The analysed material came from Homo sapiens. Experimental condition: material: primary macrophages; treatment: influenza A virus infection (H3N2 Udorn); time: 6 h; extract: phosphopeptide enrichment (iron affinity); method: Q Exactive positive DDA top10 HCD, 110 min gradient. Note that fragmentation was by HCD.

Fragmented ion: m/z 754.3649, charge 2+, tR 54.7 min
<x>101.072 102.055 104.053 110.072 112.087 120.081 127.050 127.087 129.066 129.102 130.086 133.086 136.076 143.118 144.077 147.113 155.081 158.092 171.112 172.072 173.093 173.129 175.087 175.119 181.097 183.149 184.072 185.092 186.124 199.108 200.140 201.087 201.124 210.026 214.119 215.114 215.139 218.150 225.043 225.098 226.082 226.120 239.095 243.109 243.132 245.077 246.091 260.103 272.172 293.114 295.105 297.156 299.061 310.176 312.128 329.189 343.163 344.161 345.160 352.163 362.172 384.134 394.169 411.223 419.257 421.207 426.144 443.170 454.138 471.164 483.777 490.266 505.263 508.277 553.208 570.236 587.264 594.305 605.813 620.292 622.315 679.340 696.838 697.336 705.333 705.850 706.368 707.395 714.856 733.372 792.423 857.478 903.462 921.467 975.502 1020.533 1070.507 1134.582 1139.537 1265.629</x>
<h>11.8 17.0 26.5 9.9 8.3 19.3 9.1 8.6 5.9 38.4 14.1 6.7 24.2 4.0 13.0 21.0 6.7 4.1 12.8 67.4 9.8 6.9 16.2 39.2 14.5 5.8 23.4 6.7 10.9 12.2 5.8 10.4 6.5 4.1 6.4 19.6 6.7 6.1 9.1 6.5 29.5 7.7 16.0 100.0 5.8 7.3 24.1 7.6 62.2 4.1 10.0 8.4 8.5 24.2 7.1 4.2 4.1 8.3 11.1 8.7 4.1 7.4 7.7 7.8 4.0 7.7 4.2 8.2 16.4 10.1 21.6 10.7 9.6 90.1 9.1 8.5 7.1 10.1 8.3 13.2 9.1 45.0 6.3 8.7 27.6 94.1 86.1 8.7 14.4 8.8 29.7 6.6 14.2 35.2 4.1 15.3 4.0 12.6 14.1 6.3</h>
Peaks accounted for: 101.07 -> GA-CO internal, 102.06 -> E immonium, 104.05 -> M immonium, 129.07 -> GA internal, 129.10 -> y1-H2O, 130.09 -> y1-NH3, 136.08 -> Y immonium, 143.12 -> IG-CO internal, 144.08 -> a2, 147.11 -> y1, 171.11 -> IG internal, 172.07 -> b2, 181.10 -> PT-H2O internal, 186.12 -> NV-CO internal, 199.11 -> PT internal, 214.12 -> NV internal, 215.11 -> a3, 215.14 -> EI-CO internal, 225.10 -> b3-H2O, 226.08 -> b3-NH3, 243.11 -> b3, 243.13 -> EI internal, 246.09 -> MN internal, 310.18 -> y2, 343.16 -> NVE internal, 344.16 -> PTY-H2O internal, 345.16 -> MNV internal, 362.17 -> PTY internal, 411.22 -> y3, 471.16 -> b5-NH3, 490.27 -> y4-H2O, 508.28 -> y4, 570.24 -> b6-NH3, 587.26 -> b6, 622.32 -> y5, 679.34 -> y6, 697.34 -> y13++, 792.42 -> y7, 903.46 -> y8-H2O, 921.47 -> y8, 1020.53 -> y9, 1134.58 -> y10, 1265.63 -> y11
Rank 1: NGAMNVEIGNPTYK 0.99
Mods: none
Precursor error: +1.0 ppm
Explained intensity: 52%
Source protein: Prolow-density lipoprotein receptor-related protein 1 (LRP1, Q07954)
Position in protein: 4461-4474
Neutral mass: 1506.715 Da